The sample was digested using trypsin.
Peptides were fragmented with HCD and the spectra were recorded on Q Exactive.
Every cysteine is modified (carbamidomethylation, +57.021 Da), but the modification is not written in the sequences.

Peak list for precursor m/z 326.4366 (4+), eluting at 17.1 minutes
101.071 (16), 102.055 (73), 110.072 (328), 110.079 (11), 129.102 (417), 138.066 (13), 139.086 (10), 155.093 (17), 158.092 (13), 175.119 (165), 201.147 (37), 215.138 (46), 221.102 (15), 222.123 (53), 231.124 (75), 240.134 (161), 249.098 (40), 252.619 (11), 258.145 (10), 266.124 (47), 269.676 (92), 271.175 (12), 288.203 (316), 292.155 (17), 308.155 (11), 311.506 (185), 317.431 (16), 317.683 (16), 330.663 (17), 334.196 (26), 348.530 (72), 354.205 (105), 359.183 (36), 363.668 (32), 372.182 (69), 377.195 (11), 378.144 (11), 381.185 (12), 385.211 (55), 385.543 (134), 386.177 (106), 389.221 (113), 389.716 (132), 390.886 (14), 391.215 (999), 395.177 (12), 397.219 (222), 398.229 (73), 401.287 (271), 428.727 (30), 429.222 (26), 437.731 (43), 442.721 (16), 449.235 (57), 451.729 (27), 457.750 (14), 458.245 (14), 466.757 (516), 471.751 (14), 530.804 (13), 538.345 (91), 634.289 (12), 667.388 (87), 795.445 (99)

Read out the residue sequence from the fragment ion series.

A precursor at m/z 326.4366 with charge 4+ means a neutral mass of 1301.717 Da.

y series, read from the C-terminus, starting from water plus a proton (19.018):
y1 175.119: +156.101 = R
y2 288.203: +113.084 = L/I
y3 401.287: +113.084 = L/I
y4 538.345: +137.058 = H
y5 667.388: +129.043 = E
y6 795.445: +128.057 = Q
Last y ion to MH+: 507.28 = a gap, left open

Partial sequence: [gap 507.28]QEHLLR. Any L could be I.

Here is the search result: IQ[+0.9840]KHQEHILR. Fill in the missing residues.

507.28: IQ[+0.9840]KH, 507.281 by calculation
Its calculated mass is 1301.720 Da, and the precursor gives 1301.717.

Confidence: fairly confident
Peak assignments: immonium Q (101.071); immonium E (102.055); immonium H (110.072); y1-NH3 (158.092); y1 (175.119); y3++ (201.147); a2 (215.138); internal-Q[+0.9840]K (258.145); internal-HQ (266.124); y4++ (269.676); y2-NH3 (271.175); y2 (288.203); y7+++ (311.506); y5++ (334.196); y8+++ (354.205); y6-H2O++ (389.221); y6-NH3++ (389.716); y9+++ (397.219); y6++ (398.229); y3 (401.287); b7-H2O++ (442.721); b7++ (451.729); y7-H2O++ (457.750); y7-NH3++ (458.245); y7++ (466.757); y8++ (530.804); y4 (538.345); y5 (667.388); y6 (795.445)